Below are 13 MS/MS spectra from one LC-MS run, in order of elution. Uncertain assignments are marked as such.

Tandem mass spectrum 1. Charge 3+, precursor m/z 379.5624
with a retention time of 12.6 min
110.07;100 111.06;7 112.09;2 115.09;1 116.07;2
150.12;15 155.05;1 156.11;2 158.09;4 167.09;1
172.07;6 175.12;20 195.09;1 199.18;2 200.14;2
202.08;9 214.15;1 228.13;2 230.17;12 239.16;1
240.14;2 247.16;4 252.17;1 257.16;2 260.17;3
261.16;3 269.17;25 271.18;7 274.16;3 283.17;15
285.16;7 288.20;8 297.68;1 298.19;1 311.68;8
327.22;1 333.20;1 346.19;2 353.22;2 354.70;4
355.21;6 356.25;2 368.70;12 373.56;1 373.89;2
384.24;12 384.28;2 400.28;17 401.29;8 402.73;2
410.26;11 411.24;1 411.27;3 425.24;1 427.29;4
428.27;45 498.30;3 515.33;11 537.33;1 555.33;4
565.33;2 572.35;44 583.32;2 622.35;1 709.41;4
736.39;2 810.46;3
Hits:
1. (tmt)-PTHGNIIR | 99%
Molecular formula: C47[13C]4H86N15[15N]O13
Matched intensity: 76%
Order taken from the database: none
Fragment annotation: 110.07 imm(H); 112.09 imm(R-NH3); 158.09 y1-NH3; 167.09 internal-HG-CO; 172.07 internal-GN; 175.12 y1; 195.09 internal-HG; 200.14 internal-NI-CO; 228.13 internal-NI; 230.17 cleaved tag; 271.18 y2-NH3; 274.16 b3-H2O^2; 283.17 b3^2; 285.16 internal-GNI; 288.20 y2; 311.68 b4^2; 327.22 b1; 355.21 y6^2; 368.70 b5^2; 373.56 precursor-H2O^3; 373.89 precursor-NH3^3; 400.28 a2; 401.29 y3; 410.26 b2-H2O; 425.24 b6^2; 428.27 b2; 498.30 y4-NH3; 515.33 y4; 537.33 a3; 555.33 y5-NH3; 565.33 b3; 572.35 y5; 622.35 b4; 709.41 y6; 736.39 b5; 810.46 y7

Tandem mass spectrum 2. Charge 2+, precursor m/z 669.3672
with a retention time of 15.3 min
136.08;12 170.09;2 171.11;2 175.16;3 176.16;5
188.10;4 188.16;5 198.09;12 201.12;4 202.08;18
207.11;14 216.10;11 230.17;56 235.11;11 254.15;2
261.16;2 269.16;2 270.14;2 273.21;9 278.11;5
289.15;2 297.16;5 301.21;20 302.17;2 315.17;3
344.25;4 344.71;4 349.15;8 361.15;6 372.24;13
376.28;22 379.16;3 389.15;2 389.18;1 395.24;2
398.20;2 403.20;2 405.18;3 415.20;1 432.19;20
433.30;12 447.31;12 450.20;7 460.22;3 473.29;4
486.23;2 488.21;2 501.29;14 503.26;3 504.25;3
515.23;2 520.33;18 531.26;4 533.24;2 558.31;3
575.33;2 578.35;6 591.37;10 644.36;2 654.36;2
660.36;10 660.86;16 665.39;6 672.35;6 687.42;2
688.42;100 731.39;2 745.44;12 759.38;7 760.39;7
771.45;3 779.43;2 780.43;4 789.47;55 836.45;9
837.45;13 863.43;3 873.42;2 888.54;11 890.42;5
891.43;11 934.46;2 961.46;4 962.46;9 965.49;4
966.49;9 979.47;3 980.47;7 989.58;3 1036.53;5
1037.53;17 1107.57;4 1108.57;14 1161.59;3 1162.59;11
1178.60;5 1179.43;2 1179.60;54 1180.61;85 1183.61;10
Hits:
1. AYNTVTPASGK(tmt) | 99%
Molecular formula: C56[13C]4H97N14[15N]O19
Matched intensity: 47%
Order taken from the database: A1-Y2
Fragment annotation: 136.08 imm(Y); 198.09 internal-ASG-H2O; 207.11 a2; 216.10 internal-ASG; 230.17 cleaved tag; 235.11 b2; 270.14 internal-TPA; 297.16 internal-NTV-H2O; 302.17 internal-TVT; 315.17 internal-NTV; 344.71 y5^2; 349.15 b3; 361.15 internal-YNT-H2O; 376.28 y1; 379.16 internal-YNT; 395.24 y6^2; 432.19 b4-H2O; 433.30 y2; 450.20 b4; 520.33 y3; 531.26 b5-H2O; 591.37 y4; 660.36 precursor-H2O^2; 660.86 precursor-NH3^2; 688.42 y5; 771.45 y6-H2O; 789.47 y6; 888.54 y7; 934.46 a10; 962.46 b10; 989.58 y8

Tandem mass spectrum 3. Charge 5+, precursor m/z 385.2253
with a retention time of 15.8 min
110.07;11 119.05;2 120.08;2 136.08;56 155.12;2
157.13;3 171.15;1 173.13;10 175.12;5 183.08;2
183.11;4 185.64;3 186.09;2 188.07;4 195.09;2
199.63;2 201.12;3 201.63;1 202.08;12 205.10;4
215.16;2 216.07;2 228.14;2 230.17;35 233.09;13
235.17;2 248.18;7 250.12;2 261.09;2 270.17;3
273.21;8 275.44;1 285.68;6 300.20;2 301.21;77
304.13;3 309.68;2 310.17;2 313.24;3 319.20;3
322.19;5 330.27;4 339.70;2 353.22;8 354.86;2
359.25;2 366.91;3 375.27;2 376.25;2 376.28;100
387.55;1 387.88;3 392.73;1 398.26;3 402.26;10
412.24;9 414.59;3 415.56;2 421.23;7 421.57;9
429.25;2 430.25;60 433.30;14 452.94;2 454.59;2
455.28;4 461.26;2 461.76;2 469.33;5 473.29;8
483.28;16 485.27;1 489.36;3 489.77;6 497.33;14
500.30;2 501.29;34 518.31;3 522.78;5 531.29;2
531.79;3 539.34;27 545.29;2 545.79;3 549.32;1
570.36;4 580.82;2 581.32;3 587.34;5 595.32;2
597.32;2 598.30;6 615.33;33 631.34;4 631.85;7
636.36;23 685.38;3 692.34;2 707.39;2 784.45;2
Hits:
1. (tmt)-APIVTVMGHVDHGK(tmt) via the M+3 peak | 98%
Molecular formula: C80[13C]8H145N21[15N]2O22S
Matched intensity: 34%
Order taken from the database: I3-M7
Fragment annotation: 110.07 imm(H); 230.17 cleaved tag; 273.21 a1; 285.68 y3^2; 301.21 b1; 359.25 y1-NH3; 376.28 y1; 392.73 y5^2; 398.26 b2; 433.30 y2; 461.26 y6^2; 461.76 y6^2 13C; 489.77 y7^2; 570.36 y3; 685.38 y4; 784.45 y5

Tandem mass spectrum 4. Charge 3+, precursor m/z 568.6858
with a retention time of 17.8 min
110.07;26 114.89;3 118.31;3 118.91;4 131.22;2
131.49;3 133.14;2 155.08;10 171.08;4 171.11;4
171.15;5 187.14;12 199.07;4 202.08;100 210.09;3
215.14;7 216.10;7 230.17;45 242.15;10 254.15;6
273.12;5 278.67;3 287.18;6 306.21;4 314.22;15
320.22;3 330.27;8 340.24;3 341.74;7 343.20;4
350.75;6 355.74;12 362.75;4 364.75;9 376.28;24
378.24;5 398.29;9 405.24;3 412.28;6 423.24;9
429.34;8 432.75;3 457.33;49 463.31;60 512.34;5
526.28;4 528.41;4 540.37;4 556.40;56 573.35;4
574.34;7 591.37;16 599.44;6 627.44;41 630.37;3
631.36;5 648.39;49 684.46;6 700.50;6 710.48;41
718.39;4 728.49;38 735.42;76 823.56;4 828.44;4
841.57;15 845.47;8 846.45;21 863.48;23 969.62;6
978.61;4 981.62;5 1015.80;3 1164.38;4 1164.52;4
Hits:
1. K(tmt)VVATLQSGQSK(tmt) | 90%
2. (tmt)-KVVATLQSGQSK(tmt) | 10%
Molecular formula: C69[13C]8H136N18[15N]2O22
Matched intensity: 73%
Order taken from the database: K1-V2
Fragment annotation for the first candidate: 171.11 internal-VA; 187.14 internal-TL-CO; 215.14 internal-TL; 216.10 internal-QS; 230.17 cleaved tag; 242.15 internal-LQ; 273.12 internal-QSG; 287.18 y3-H2O^2; 314.22 b4^2; 330.27 a1; 343.20 internal-TLQ; 355.74 b5-H2O^2; 364.75 b5^2; 376.28 y1; 412.28 b6-H2O^2; 423.24 y6-H2O^2; 429.34 a2; 457.33 b2; 463.31 y2; 528.41 a3; 556.40 b3; 573.35 y3-H2O; 574.34 y3-NH3; 591.37 y3; 599.44 a4; 627.44 b4; 630.37 y4-H2O; 631.36 y4-NH3; 648.39 y4; 700.50 a5; 710.48 b5-H2O; 718.39 y5-NH3; 728.49 b5; 735.42 y5; 823.56 b6-H2O; 841.57 b6; 845.47 y6-H2O; 846.45 y6-NH3; 863.48 y6; 969.62 b7

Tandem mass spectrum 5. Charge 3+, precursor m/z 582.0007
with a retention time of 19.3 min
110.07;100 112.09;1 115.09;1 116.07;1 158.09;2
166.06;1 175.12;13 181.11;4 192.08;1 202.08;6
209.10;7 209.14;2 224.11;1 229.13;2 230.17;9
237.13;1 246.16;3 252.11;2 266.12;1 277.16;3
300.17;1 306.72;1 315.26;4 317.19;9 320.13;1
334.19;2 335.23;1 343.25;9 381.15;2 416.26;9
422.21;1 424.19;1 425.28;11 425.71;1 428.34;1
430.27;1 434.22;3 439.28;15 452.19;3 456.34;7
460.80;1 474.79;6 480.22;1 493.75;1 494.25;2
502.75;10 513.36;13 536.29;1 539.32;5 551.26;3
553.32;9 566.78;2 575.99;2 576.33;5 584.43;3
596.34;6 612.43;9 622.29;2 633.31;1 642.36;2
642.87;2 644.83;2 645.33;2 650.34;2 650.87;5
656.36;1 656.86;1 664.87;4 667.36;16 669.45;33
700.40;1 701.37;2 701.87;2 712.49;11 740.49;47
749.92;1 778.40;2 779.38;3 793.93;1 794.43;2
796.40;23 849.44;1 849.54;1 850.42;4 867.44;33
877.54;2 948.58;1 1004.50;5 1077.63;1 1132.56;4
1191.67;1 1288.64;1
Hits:
1. (tmt)-LIGVGAHAENHVAAR | 99%
Molecular formula: C73[13C]4H127N24[15N]O21
Matched intensity: 92%
Order taken from the database: none
Fragment annotation: 110.07 imm(H); 112.09 imm(R-NH3); 158.09 y1-NH3; 175.12 y1; 181.11 internal-AH-CO; 209.10 internal-AH; 209.14 internal-HV-CO; 224.11 internal-NH-CO; 229.13 y2-NH3; 230.17 cleaved tag; 237.13 internal-HV; 246.16 y2; 252.11 internal-NH; 266.12 internal-GAH; 277.16 y5^2; 300.17 y3-NH3; 315.26 a1; 317.19 y3; 334.19 y6^2; 343.25 b1; 381.15 internal-ENH; 416.26 y4; 422.21 internal-NHVA; 425.71 y8-NH3^2; 428.34 a2; 430.27 b7-H2O^2; 434.22 y8^2; 439.28 b7^2; 452.19 internal-HAEN; 456.34 b2; 474.79 b8^2; 480.22 internal-ENHV; 493.75 y9-H2O^2; 494.25 y9-NH3^2; 502.75 y9^2; 513.36 b3; 536.29 y5-NH3; 539.32 b9^2; 553.32 y5; 566.78 y11^2; 575.99 precursor-H2O^3; 576.33 precursor-NH3^3; 584.43 a4; 596.34 b10^2; 612.43 b4; 644.83 y13^2; 645.33 y13^2 13C; 650.34 y6-NH3; 656.36 b11-NH3^2; 656.86 b11-NH3^2 13C; 664.87 b11^2; 667.36 y6; 669.45 b5; 701.37 y14^2; 701.87 y14^2 13C; 712.49 a6; 740.49 b6; 749.92 b13^2; 778.40 y7-H2O; 779.38 y7-NH3; 796.40 y7; 849.44 y8-H2O; 850.42 y8-NH3; 867.44 y8; 877.54 b7; 948.58 b8; 1004.50 y9; 1077.63 b9; 1132.56 y11; 1191.67 b10; 1288.64 y13

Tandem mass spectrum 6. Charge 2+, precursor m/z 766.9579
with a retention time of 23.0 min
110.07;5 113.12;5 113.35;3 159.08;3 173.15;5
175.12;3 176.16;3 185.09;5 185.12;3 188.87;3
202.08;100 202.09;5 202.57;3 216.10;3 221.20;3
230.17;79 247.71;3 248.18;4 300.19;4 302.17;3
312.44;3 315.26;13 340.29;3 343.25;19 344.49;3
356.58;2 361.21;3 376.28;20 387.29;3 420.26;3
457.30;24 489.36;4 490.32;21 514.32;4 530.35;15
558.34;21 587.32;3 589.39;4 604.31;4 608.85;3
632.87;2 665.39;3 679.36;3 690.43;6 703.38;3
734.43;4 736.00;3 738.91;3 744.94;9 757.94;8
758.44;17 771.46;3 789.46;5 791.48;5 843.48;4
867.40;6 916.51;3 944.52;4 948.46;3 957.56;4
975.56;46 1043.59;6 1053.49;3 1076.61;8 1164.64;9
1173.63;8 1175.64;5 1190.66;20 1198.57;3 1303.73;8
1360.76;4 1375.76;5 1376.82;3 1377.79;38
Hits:
1. (tmt)-INTPSTTVNK(tmt) | 99%
Molecular formula: C61[13C]8H119N15[15N]2O21
Matched intensity: 54%
Order taken from the database: P4-S5
Fragment annotation: 185.09 internal-PS; 216.10 internal-NT; 230.17 cleaved tag; 302.17 internal-TTV; 315.26 a1; 343.25 b1; 376.28 y1; 457.30 b2; 490.32 y2; 530.35 a3; 558.34 b3; 587.32 y9-NH3^2; 589.39 y3; 690.43 y4; 757.94 precursor-H2O^2; 758.44 precursor-NH3^2; 791.48 y5; 843.48 b6; 944.52 b7; 957.56 y7-H2O; 975.56 y7; 1043.59 b8; 1076.61 y8; 1173.63 y9-NH3; 1190.66 y9

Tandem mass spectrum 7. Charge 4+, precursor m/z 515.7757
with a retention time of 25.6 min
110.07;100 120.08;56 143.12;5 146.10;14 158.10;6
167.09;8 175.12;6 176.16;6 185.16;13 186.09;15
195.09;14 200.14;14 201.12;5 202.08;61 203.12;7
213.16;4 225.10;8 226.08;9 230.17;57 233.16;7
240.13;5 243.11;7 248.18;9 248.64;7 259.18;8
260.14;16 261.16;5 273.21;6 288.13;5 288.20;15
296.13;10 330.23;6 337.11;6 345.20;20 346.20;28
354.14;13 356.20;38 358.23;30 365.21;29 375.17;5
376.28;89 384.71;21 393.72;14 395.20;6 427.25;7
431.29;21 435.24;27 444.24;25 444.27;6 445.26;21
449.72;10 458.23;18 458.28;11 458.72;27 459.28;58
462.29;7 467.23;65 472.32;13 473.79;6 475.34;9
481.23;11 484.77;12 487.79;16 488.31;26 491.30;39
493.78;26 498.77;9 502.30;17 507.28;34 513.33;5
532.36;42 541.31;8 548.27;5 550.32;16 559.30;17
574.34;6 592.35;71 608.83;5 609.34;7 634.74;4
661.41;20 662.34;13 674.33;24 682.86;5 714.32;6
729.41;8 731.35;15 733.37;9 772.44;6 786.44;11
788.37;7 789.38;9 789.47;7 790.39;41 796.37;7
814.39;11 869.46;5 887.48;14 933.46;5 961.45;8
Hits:
1. (tmt)-QSNDGT(-h2o)FLVTGHTDK(tmt) | 90%
Molecular formula: C84[13C]8H144N22[15N]2O29
Matched intensity: 52%
Order taken from the database: none
Fragment annotation: 110.07 imm(H); 120.08 imm(F); 167.09 internal-GH-CO; 185.16 internal-LV-CO; 195.09 internal-GH; 201.12 internal-VT; 213.16 internal-LV; 230.17 cleaved tag; 233.16 internal-FL-CO; 261.16 internal-FL; 288.13 internal-GT(-h2o)F; 296.13 internal-TGH; 330.23 a1; 354.14 internal-HTD; 356.20 y4-H2O^2; 358.23 b1; 365.21 y4^2; 376.28 y1; 384.71 y5-H2O^2; 393.72 y5^2; 395.20 internal-VTGH; 427.25 b2-H2O; 435.24 y6-H2O^2; 444.24 y6^2; 445.26 b2; 484.77 y7-H2O^2; 491.30 y2; 493.78 y7^2; 541.31 y8-H2O^2; 550.32 y8^2; 559.30 b3; 574.34 y3-H2O; 592.35 y3; 674.33 b4; 714.32 b5-NH3; 729.41 y4; 731.35 b5; 786.44 y5; 796.37 b6-H2O; 814.39 b6; 869.46 y6-H2O; 887.48 y6; 933.46 a7; 961.45 b7

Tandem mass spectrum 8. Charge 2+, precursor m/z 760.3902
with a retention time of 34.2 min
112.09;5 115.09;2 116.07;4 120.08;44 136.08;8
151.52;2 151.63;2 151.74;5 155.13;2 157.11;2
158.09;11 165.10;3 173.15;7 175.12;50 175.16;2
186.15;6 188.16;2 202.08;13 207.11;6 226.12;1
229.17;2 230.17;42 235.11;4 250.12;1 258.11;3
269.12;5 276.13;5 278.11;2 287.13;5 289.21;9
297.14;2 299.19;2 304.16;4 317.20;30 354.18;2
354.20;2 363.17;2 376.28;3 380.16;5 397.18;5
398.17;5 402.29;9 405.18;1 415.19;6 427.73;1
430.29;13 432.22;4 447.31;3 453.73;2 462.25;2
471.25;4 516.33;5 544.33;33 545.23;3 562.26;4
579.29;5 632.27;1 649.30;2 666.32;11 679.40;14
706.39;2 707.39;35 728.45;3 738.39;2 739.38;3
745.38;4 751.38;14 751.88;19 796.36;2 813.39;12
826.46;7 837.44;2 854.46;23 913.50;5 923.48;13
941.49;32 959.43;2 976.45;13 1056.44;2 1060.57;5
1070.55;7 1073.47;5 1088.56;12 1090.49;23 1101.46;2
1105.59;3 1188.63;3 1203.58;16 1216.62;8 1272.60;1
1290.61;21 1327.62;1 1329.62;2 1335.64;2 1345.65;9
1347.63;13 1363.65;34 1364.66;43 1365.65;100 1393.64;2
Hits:
1. (tmt)-SLNYFSFQER | 99%
Molecular formula: C67[13C]4H103N16[15N]O20
Matched intensity: 64%
Order taken from the database: none
Fragment annotation: 112.09 imm(R-NH3); 120.08 imm(F); 136.08 imm(Y); 157.11 y1-H2O; 158.09 y1-NH3; 175.12 y1; 207.11 internal-FS-CO; 230.17 cleaved tag; 235.11 internal-FS; 250.12 internal-NY-CO; 258.11 internal-QE; 276.13 internal-FQ; 278.11 internal-NY; 287.13 y2-NH3; 289.21 a1; 304.16 y2; 317.20 b1; 363.17 internal-SFQ; 402.29 a2; 405.18 internal-FQE; 415.19 y3-NH3; 430.29 b2; 432.22 y3; 516.33 a3; 544.33 b3; 545.23 internal-YFSF; 562.26 y4-NH3; 579.29 y4; 649.30 y5-NH3; 666.32 y5; 679.40 a4; 707.39 b4; 751.38 precursor-H2O^2; 751.88 precursor-NH3^2; 796.36 y6-NH3; 813.39 y6; 826.46 a5; 837.44 b5-NH3; 854.46 b5; 913.50 a6; 923.48 b6-H2O; 941.49 b6; 959.43 y7-NH3; 976.45 y7; 1060.57 a7; 1070.55 b7-H2O; 1073.47 y8-NH3; 1088.56 b7; 1090.49 y8; 1188.63 a8; 1203.58 y9; 1216.62 b8; 1345.65 b9

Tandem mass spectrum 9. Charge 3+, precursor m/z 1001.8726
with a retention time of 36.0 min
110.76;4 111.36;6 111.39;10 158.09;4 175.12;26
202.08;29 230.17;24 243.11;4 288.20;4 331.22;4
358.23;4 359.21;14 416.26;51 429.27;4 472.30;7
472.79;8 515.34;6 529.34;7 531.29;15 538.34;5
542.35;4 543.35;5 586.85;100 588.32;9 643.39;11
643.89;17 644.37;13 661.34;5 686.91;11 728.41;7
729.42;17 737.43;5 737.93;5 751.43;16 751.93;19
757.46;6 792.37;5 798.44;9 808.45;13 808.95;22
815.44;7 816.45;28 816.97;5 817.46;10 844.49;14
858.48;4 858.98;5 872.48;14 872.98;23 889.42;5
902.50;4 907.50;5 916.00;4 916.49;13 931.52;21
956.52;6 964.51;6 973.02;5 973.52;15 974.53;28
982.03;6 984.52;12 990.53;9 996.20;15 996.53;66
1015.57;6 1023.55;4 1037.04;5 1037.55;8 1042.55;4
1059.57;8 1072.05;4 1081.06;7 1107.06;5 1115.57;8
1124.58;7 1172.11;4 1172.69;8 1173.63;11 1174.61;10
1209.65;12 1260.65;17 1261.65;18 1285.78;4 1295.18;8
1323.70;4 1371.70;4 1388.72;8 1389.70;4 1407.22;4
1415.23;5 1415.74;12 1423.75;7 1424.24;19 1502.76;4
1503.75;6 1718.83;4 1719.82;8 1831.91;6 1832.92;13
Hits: unidentified

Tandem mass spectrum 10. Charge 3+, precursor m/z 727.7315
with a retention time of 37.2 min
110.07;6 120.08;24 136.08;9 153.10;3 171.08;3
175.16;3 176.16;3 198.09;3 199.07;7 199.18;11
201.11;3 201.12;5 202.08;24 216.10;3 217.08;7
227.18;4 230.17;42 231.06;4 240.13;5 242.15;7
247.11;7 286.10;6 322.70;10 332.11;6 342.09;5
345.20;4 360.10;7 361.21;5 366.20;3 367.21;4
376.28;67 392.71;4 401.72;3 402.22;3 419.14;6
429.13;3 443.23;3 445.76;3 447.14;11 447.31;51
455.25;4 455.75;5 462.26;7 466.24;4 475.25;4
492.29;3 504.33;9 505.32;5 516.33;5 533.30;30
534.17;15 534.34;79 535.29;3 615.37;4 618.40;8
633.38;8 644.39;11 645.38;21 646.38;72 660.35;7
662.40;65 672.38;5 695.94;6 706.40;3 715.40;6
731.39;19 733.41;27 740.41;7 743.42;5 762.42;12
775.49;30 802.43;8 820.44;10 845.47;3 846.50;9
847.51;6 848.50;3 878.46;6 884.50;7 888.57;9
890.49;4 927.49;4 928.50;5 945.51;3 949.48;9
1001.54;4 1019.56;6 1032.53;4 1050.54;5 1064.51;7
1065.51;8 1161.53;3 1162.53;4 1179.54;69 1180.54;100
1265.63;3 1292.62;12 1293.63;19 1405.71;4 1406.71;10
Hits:
1. (tmt)-MTAISSEDDILIQSAK(tmt) via the M+1 peak | 90%
Molecular formula: C88[13C]8H164N20[15N]2O32S
Matched intensity: 73%
Order taken from the database: none
Fragment annotation: 198.09 internal-QS-H2O; 199.07 internal-SE-H2O; 199.18 internal-IL-CO; 201.12 internal-IS; 216.10 internal-QS; 217.08 internal-SE; 227.18 internal-IL; 230.17 cleaved tag; 231.06 internal-DD; 242.15 internal-IQ; 322.70 y4-H2O^2; 332.11 internal-SED; 342.09 internal-EDD-H2O; 360.10 internal-EDD; 361.21 b1; 376.28 y1; 419.14 internal-SSED; 447.14 internal-SEDD; 447.31 y2; 462.26 b2; 516.33 y3-H2O; 533.30 b3; 534.34 y3; 644.39 y4-H2O; 645.38 y4-NH3; 646.38 b4; 662.40 y4; 715.40 b5-H2O; 733.41 b5; 775.49 y5; 802.43 b6-H2O; 820.44 b6; 888.57 y6; 949.48 b7; 1064.51 b8; 1065.51 b8 13C; 1161.53 b9-H2O; 1162.53 b9-H2O 13C; 1179.54 b9; 1180.54 b9 13C; 1292.62 b10; 1293.63 b10 13C; 1405.71 b11; 1406.71 b11 13C

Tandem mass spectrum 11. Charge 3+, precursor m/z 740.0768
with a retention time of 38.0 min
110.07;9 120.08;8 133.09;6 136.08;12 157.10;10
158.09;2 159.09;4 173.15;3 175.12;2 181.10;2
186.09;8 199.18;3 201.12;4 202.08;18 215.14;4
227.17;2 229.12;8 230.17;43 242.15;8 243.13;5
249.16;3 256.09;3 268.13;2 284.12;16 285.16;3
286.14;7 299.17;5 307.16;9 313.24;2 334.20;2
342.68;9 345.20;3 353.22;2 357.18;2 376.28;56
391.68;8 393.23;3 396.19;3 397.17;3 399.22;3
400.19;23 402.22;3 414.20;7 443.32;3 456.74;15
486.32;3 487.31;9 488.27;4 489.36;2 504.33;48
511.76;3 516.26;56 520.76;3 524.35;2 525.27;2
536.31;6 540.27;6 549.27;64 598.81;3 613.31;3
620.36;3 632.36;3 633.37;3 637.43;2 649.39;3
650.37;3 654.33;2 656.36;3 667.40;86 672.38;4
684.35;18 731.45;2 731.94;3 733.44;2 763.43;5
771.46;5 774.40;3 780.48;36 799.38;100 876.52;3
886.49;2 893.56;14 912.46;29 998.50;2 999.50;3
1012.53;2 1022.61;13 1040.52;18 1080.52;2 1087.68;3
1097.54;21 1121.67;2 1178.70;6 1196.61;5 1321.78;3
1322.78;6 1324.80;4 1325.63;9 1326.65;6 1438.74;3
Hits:
1. (tmt)-N(deam)GNPADLQGVELIYQK(tmt) | 99%
Molecular formula: C93[13C]8H162N22[15N]2O31
Matched intensity: 70%
Order taken from the database: none
Fragment annotation: 136.08 imm(Y); 157.10 internal-GV; 158.09 internal-QG-CO; 186.09 internal-QG; 199.18 internal-LI-CO; 201.12 internal-DL-CO; 215.14 internal-EL-CO; 227.17 internal-LI; 229.12 internal-DL; 230.17 cleaved tag; 242.15 internal-LQ; 243.13 internal-EL; 268.13 internal-GVE-H2O; 284.12 internal-PAD; 285.16 internal-QGV; 286.14 internal-GVE; 299.17 internal-LQG; 334.20 y3^2; 345.20 b1; 357.18 internal-DLQ; 376.28 y1; 399.22 internal-GVEL; 402.22 b2; 414.20 internal-DLQG; 486.32 y2-H2O; 487.31 y2-NH3; 488.27 a3; 504.33 y2; 516.26 b3; 525.27 internal-PADLQ; 613.31 b4; 649.39 y3-H2O; 650.37 y3-NH3; 656.36 a5; 667.40 y3; 684.35 b5; 780.48 y4; 799.38 b6; 893.56 y5; 912.46 b7; 1012.53 a8; 1022.61 y6; 1040.52 b8; 1080.52 b9-NH3; 1097.54 b9; 1121.67 y7; 1178.70 y8; 1196.61 b10; 1438.74 b12

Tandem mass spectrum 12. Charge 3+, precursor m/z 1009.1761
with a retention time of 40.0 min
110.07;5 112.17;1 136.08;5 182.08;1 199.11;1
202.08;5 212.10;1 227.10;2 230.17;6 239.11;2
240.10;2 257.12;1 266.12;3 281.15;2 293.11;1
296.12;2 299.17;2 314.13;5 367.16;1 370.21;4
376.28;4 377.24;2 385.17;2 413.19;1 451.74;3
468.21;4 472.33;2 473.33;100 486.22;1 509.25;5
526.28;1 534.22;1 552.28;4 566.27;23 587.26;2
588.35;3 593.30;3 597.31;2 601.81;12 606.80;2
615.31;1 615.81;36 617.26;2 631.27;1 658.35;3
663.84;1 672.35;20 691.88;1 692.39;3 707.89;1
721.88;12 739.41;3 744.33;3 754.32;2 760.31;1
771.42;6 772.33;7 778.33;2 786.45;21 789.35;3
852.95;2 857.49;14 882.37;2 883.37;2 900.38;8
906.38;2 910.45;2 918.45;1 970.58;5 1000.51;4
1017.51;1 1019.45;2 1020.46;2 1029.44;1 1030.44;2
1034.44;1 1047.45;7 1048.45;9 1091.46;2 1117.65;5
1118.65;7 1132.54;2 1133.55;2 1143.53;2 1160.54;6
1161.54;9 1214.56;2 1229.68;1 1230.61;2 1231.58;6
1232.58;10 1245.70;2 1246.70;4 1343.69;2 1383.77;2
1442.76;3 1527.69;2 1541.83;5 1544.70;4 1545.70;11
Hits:
1. (tmt)-FPQHYDNVLVVPESATYEQQGIVY | 90%
Molecular formula: C137[13C]4H206N31[15N]O42
Matched intensity: 30%
Order taken from the database: P2-H4, P12-I22
Fragment annotation: 110.07 imm(H); 136.08 imm(Y); 182.08 y1; 230.17 cleaved tag; 281.15 y2; 299.17 internal-QGI; 314.13 internal-PES; 370.21 b4^2; 377.24 b1; 385.17 internal-PESA; 451.74 b5^2; 486.22 internal-PESAT; 509.25 b6^2; 566.27 b7^2; 606.80 b8-H2O^2; 615.81 b8^2; 663.84 b9-NH3^2; 672.35 b9^2; 721.88 b10^2; 739.41 b4; 771.42 b11^2; 1230.61 b8; 1343.69 b9; 1442.76 b10; 1541.83 b11

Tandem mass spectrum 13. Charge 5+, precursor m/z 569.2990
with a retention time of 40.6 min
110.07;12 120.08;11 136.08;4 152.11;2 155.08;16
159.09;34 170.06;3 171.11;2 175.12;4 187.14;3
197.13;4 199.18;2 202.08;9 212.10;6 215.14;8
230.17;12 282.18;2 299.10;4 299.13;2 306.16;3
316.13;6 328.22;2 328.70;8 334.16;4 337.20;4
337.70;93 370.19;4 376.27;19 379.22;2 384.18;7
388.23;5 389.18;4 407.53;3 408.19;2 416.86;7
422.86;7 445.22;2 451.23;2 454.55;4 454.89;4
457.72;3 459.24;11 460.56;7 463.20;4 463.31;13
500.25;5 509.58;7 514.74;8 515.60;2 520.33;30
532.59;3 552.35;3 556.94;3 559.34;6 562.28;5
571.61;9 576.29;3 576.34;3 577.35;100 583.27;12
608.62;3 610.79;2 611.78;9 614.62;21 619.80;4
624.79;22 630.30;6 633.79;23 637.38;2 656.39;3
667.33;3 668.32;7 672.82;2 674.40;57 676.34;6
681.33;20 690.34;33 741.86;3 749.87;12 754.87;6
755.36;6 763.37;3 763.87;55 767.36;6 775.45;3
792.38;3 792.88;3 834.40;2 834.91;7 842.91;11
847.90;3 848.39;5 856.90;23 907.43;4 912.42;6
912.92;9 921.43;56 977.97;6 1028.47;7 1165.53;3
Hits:
1. (tmt)-NN(deam)GGGHFNHTLFWEILTPGGSK(tmt) | 80%
2. (tmt)-N(deam)NGGGHFNHTLFWEILTPGGSK(tmt) | 20%
Fragment annotation for the first candidate: 110.07 imm(H); 120.08 imm(F); 155.08 internal-PG; 159.09 imm(W); 187.14 internal-TL-CO; 197.13 internal-TL-H2O; 212.10 internal-PGG; 215.14 internal-TL; 230.17 cleaved tag; 299.13 internal-PGGS; 306.16 internal-FW-CO; 316.13 internal-WE; 328.22 internal-ILT; 328.70 y5-H2O^2; 334.16 internal-FW; 337.70 y5^2; 376.27 y1; 379.22 y6-H2O^2; 384.18 b6^2; 388.23 y6^2; 389.18 b9^3; 422.86 b10^3; 457.72 b7^2; 459.24 b2; 460.56 b11^3; 463.20 internal-FWE; 463.31 y2; 509.58 b12^3; 514.74 b8^2; 520.33 y3; 559.34 y4-H2O; 571.61 b13^3; 577.35 y4; 583.27 b9^2; 614.62 b14^3; 624.79 b10-H2O^2; 630.30 b5; 633.79 b10^2; 656.39 y5-H2O; 674.40 y5; 681.33 b11-H2O^2; 690.34 b11^2; 754.87 b12-H2O^2; 755.36 b12-H2O^2 13C; 763.87 b12^2; 767.36 b6; 775.45 y6; 847.90 b13-H2O^2; 848.39 b13-NH3^2; 856.90 b13^2; 912.42 b14-H2O^2; 912.92 b14-NH3^2; 921.43 b14^2; 977.97 b15^2; 1028.47 b8; 1165.53 b9

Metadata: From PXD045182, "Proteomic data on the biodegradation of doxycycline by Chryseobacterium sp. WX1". The origin of the sample is Chryseobacterium sp. P567. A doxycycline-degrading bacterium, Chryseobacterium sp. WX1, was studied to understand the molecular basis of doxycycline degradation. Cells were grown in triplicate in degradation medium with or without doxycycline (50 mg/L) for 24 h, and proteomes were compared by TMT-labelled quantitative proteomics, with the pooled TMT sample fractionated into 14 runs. Recorded for this sample: strain: WX1; material: cells; time: 24 h; medium: doxycycline degradation medium. Proteolytic enzyme: trypsin. Recorded with HCD fragmentation (instrument: Orbitrap Exploris 480).